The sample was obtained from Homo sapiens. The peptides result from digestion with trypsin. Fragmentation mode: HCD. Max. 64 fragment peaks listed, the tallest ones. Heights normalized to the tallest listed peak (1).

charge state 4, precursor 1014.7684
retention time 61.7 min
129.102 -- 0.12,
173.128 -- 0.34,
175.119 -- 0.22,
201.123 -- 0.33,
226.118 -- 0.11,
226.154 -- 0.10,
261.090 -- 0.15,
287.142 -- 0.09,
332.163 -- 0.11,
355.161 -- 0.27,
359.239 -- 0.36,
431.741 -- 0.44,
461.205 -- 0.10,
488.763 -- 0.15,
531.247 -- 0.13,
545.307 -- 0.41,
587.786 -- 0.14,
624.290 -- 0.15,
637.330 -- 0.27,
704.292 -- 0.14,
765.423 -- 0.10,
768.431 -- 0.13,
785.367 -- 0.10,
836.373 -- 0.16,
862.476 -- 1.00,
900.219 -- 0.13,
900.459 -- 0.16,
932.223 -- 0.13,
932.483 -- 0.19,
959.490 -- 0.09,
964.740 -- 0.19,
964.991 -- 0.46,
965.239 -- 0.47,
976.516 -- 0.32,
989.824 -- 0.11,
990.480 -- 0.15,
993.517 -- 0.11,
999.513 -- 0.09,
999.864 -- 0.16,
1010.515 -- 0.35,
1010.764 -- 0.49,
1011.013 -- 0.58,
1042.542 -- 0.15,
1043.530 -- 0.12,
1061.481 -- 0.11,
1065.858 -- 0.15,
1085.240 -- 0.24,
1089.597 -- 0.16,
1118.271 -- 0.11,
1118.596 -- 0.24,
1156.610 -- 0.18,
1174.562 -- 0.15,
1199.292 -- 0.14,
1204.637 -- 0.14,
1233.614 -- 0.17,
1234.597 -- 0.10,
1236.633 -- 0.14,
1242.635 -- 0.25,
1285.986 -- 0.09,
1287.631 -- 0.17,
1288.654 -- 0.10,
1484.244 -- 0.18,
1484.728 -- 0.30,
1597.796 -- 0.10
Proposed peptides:
1. SLMEQDVKENEALLLRFKYYSFFDLNPKYDAIR: 0.99
Calculated monoisotopic mass: 4055.0503 Da
Precursor mass error: -1.4 ppm
Explained intensity: 68%
Cleavages seen: 16 of 32
Protein: Fermitin family homolog 2 (FERMT2, Q96AC1)
Protein positions: 258-290
Species: Homo sapiens
Ion assignments: 175.119 [y1] | 359.239 [y3] | 637.330 [y5] | 765.423 [y6] | 862.476 [y7] | 431.741 [y7++] | 976.516 [y8] | 488.763 [y8++] | 1089.597 [y9] | 545.307 [y9++] | 1204.637 [y10] | 999.513 [y24+++] | 1042.542 [y25+++] | 1085.240 [y26+++] | 1118.271 [y27+++] | 1156.610 [y28+++] | 1199.292 [y29+++] | 1285.986 [y31+++] | 964.740 [y31++++] | 201.123 [b2] | 332.163 [b3] | 461.205 [b4] | 704.292 [b6] | 1484.244 [b24++] | 989.824 [b24+++] | 1597.796 [b26++] | 959.490 [y8-NH3] | 173.128 [a2] | 1010.515 [parent-NH3++++] | 226.154 [int. PK] | 261.090 [int. ME] | 964.991 [y31++++ 13C] | 965.239 [y31++++ 13C2] | 1010.764 [parent-NH3++++ 13C] | 1011.013 [parent-NH3++++ 13C2] | 1118.596 [y27+++ 13C]